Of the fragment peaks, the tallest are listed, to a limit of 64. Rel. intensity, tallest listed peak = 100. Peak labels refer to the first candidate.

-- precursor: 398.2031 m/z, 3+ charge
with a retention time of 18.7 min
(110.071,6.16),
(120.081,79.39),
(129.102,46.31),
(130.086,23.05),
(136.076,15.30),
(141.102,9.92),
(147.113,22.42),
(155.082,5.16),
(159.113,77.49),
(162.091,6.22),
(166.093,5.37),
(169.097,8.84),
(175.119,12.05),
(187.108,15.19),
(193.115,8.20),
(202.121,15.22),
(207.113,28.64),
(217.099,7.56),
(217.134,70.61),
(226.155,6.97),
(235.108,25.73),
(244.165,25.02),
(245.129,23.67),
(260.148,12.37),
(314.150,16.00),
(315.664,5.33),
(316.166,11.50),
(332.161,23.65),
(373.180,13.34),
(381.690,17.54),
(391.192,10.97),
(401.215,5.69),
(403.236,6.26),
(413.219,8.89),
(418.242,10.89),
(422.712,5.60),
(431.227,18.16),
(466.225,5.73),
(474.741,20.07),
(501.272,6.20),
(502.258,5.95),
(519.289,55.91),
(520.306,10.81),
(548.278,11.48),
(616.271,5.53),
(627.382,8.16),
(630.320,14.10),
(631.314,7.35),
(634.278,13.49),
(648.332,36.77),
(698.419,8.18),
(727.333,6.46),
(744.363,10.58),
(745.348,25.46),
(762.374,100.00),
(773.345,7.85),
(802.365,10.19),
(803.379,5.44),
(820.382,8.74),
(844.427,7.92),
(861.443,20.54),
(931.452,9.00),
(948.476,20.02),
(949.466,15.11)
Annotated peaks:
147.11	y1
418.24	y3
519.29	y4
260.15	y4^2
648.33	y5
762.37	y6
381.69	y6^2
861.44	y7
948.48	y8
474.74	y8^2
548.28	y9^2
245.13	b2
332.16	b3
431.23	b4
129.10	y1-H2O
130.09	y1-NH3
401.22	y3-NH3
502.26	y4-NH3
630.32	y5-H2O
315.66	y5-H2O^2
744.36	y6-H2O
745.35	y6-NH3
373.18	y6-NH3^2
422.71	y7-NH3^2
466.23	y8-NH3^2
314.15	b3-H2O
413.22	b4-H2O
217.13	a2
403.24	a4
159.11	internal SV-CO
169.10	internal SV-H2O
187.11	internal SV
207.11	internal FS-CO
217.10	internal FS-H2O
235.11	internal FS
120.08	immonium F
What it could be:
* PFSVNETRDK (confidence 0.99)
Modifications: none | Chemical formula: C51H81N15O18 | Mass error: -0.8 ppm | Backbone bonds with an ion: 8 of 9 | Measured neutral mass: 1191.587 Da

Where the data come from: Conditions of this sample: run type: standard. Fragmented by HCD. Material: synthetic peptides.